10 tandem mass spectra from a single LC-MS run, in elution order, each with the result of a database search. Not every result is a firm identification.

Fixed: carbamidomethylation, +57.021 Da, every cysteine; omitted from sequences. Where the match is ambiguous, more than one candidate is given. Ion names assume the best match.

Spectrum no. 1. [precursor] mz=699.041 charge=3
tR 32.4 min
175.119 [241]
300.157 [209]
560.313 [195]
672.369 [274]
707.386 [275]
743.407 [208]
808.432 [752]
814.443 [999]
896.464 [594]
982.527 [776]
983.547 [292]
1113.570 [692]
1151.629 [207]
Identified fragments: 175.119 is y1 +R, 560.313 is y5, 707.386 is y6 +F, 808.432 is y7 +T, 1113.570 is y10 +PAH, 672.369 is b6, 743.407 is b7 +A, 814.443 is b8 +A, 982.527 is b10 +PA
Ranked matches: {"IRVSTDAAPAPAHTFSQGIR": "90%"}
Monoisotopic mass: 2094.0970 Da; Matched intensity: 77%; Order not fixed by the main ion series: I1-D6, P9-A10, P11-H13, S16-I19

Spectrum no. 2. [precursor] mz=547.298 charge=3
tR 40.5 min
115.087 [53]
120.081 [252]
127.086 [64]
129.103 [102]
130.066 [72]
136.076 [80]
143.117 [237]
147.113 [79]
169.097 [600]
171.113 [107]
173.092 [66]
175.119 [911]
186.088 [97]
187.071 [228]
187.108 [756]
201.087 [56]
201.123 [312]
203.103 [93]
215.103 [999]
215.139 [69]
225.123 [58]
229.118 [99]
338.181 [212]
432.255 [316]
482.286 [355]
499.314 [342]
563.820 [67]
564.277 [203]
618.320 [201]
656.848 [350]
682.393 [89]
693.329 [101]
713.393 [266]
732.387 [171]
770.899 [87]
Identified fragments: 175.119 is y1 +R, 499.314 is y4 +PAR, 563.820 is y10^2+, 656.848 is y12^2+ +GE, 713.393 is y13^2+ +L, 770.899 is y14^2+ +D, 215.103 is b2 +VD, 482.286 is y4-17, 682.393 is y6-17, 187.108 is a2, 143.117 is int LG-28, 169.097 is int PA, 171.113 is int LG, 186.088 is int GQ, 187.071 is int GE, 201.123 is int TV, 215.139 is int LT, 229.118 is int DL
Ranked matches: {"VDLGEGQELTVPARR": "90%"}
Monoisotopic mass: 1638.8689 Da; Matched intensity: 73%; Order not fixed by the main ion series: G4-E5, G6-V11, P12-R14

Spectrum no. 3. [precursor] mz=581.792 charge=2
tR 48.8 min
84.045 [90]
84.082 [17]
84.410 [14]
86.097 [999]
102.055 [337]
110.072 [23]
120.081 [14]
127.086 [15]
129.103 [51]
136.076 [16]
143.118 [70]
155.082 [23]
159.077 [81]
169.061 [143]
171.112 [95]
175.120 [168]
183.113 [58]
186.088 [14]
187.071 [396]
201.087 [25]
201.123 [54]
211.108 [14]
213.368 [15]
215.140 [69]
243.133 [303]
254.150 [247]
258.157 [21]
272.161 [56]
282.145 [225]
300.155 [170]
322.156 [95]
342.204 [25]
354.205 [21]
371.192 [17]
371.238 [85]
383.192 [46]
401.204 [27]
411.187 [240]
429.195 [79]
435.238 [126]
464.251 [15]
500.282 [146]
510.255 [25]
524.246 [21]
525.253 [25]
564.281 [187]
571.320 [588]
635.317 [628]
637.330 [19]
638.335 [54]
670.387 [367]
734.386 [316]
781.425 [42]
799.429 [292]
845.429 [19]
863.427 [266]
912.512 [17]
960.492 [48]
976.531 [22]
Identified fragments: 175.120 is y1 +R, 322.156 is y2 +M(ox), 435.238 is y3 +L, 564.281 is y4 +E, 635.317 is y5 +A, 734.386 is y6 +V, 863.427 is y7 +E, 187.071 is b2 +EG, 300.155 is b3 +L, 429.195 is b4 +E, 258.157 is y2-64, 371.238 is y3-64, 500.282 is y4-64, 571.320 is y5-64, 670.387 is y6-64, 799.429 is y7-64, 912.512 is y8-64, 169.061 is b2-18, 282.145 is b3-18, 411.187 is b4-18, 510.255 is b5-18, 102.055 is a1, 159.077 is a2, 272.161 is a3, 401.204 is a4, 143.118 is int GL-28, 171.112 is int GL, 201.087 is int AE, 215.140 is int LE-28, 243.133 is int LE, 342.204 is int LEV, 84.045 is imm(E-18), 86.097 is imm(L/I)
Ranked matches: {"EGLEVAELM(ox)R": "99%"}
Monoisotopic mass: 1161.5700 Da; Matched intensity: 88%; Order not fixed by the main ion series: E1-G2

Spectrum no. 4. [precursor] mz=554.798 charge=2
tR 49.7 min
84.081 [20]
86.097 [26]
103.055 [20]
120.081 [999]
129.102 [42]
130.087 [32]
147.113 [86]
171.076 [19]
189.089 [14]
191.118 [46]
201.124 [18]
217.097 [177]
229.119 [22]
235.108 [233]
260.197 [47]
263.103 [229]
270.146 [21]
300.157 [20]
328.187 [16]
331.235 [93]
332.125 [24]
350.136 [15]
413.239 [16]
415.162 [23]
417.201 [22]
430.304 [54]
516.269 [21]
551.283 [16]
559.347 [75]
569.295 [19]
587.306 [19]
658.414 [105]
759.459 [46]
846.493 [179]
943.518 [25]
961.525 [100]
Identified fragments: 147.113 is y1 +K, 260.197 is y2 +L, 331.235 is y3 +A, 430.304 is y4 +V, 559.347 is y5 +E, 658.414 is y6 +V, 759.459 is y7 +T, 846.493 is y8 +S, 961.525 is y9 +D, 263.103 is b2 +FD, 350.136 is b3 +S, 129.102 is y1-18, 130.087 is y1-17, 943.518 is y9-18, 332.125 is b3-18, 235.108 is a2, 171.076 is int ST-18, 189.089 is int ST, 201.124 is int TV, 229.119 is int VE, 300.157 is int EVA, 328.187 is int VEV, 413.239 is int EVAL, 417.201 is int STVE, 84.081 is imm(K-17), 86.097 is imm(L/I), 120.081 is imm(F)
Ranked matches: {"FDSTVEVALK": "99%"}
Monoisotopic mass: 1107.5812 Da; Matched intensity: 88%; Order not fixed by the main ion series: none

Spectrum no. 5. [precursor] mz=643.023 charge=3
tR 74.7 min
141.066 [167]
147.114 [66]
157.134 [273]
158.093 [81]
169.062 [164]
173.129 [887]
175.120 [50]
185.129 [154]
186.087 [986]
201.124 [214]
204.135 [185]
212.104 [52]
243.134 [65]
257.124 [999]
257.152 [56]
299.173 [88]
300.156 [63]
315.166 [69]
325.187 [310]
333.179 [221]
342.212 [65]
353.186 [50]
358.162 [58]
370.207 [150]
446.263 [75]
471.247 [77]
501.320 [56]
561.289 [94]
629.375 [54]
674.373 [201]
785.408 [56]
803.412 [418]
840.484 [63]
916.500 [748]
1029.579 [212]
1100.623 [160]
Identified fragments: 175.120 is y1 +R, 561.289 is y5, 674.373 is y6 +L, 201.124 is b2 +TV, 840.484 is b8, 158.093 is y1-17, 173.129 is a2, 299.173 is int AVQ, 300.156 is int EIG
Ranked matches: {"TVIAVQVENEIGLLGDTR": "85%"}
Monoisotopic mass: 1926.0422 Da; Matched intensity: 23%; Order not fixed by the main ion series: T1-V2, I3-E8, N9-G12, L14-T17

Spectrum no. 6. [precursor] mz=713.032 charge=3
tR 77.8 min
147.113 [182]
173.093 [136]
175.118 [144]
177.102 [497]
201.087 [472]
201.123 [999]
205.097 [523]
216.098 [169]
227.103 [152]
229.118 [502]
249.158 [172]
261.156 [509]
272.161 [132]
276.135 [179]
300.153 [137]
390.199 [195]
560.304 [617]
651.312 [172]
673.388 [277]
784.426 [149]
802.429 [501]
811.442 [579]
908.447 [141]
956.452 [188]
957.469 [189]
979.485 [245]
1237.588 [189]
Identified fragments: 147.113 is y1 +K, 261.156 is y3 +GG, 390.199 is y4 +E, 560.304 is y6 +GI, 673.388 is y7 +L, 802.429 is y8 +E, 229.118 is b2 +DI, 908.447 is b9, 979.485 is b10 +A, 784.426 is y8-18, 201.123 is a2, 173.093 is int AE-28, 201.087 is int AE, 300.153 is int VAE
Ranked matches: {"DIGIAHDSVAEQVELGIEGGK": "90%"}
Monoisotopic mass: 2136.0699 Da; Matched intensity: 61%; Order not fixed by the main ion series: D1-I2, G3-V9, E11-V13, G16-I17

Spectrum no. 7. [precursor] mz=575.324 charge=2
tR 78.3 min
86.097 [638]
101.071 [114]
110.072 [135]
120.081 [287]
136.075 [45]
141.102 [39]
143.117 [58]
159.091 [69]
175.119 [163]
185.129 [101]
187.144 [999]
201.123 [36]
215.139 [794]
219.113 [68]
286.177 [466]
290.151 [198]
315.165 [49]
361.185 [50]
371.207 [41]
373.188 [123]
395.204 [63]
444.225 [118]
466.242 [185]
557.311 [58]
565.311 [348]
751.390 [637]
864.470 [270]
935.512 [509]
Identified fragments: 175.119 is y1 +R, 395.204 is y3 +YG, 466.242 is y4 +A, 565.311 is y5 +V, 751.390 is y6 +W, 864.470 is y7 +L, 935.512 is y8 +A, 215.139 is b2 +TL, 286.177 is b3 +A, 187.144 is a2, 185.129 is int LA, 371.207 is int ALW, 86.097 is imm(L/I), 136.075 is imm(Y), 159.091 is imm(W)
Ranked matches: {"TLALWVAYGR": "99%"}
Monoisotopic mass: 1148.6342 Da; Matched intensity: 80%; Order not fixed by the main ion series: T1-L2, Y8-G9

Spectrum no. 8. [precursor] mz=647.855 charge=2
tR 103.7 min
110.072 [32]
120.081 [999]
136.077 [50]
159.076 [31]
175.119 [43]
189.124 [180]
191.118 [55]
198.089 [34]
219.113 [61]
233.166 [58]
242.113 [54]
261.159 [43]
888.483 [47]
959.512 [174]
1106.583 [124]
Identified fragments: 189.124 is y2 +IG, 219.113 is b2 +FA, 888.483 is b8, 959.512 is b9 +A, 1106.583 is b10 +F, 191.118 is a2, 233.166 is int FI-28, 261.159 is int FI, 120.081 is imm(F)
Ranked matches: {"FALEKDLAAFIG": "90%"}
Monoisotopic mass: 1293.6969 Da; Matched intensity: 88%; Order not fixed by the main ion series: F1-A2, L3-A8, I11-G12

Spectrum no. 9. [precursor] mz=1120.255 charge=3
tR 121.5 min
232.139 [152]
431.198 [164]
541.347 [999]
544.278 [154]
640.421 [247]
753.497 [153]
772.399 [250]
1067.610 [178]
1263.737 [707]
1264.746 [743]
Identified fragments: 232.139 is y2 +GR, 541.347 is y5 +PLV, 640.421 is y6 +V, 753.497 is y7 +L, 1067.610 is y11, 1263.737 is y13 +PV, 431.198 is b4, 544.278 is b5 +L, 772.399 is b7 +ID, 1264.746 is y13 isotope
Ranked matches: {"AMEVLIDLPGASTENPADVATPVGDAALVPLVGR": "90%"}
Monoisotopic mass: 3357.7490 Da; Matched intensity: 100%; Order not fixed by the main ion series: A1-V4, I6-D7, L8-T21, P22-V23, G24-A27, P30-V32, G33-R34

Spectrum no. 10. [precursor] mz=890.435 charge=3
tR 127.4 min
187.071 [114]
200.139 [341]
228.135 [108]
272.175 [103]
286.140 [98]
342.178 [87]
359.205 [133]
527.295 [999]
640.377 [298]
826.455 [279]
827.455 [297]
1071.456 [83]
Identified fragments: 359.205 is y3 +PSR, 527.295 is y5 +PA, 640.377 is y6 +L, 826.455 is y7 +W, 228.135 is b2 +NI, 342.178 is y3-17, 200.139 is a2, 187.071 is int DA, 827.455 is y7 isotope
Ranked matches: {"NIDAFYEAFGVTESDALWLPAPSR": "60%"}

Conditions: The sample was obtained from Microbacterium sp. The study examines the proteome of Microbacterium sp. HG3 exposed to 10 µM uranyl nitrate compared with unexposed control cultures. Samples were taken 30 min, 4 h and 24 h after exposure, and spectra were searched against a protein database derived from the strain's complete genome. Recorded for this sample: strain: HG3. Protease for the digest: trypsin. The mass spectrometer used for acquisition was Q Exactive HF.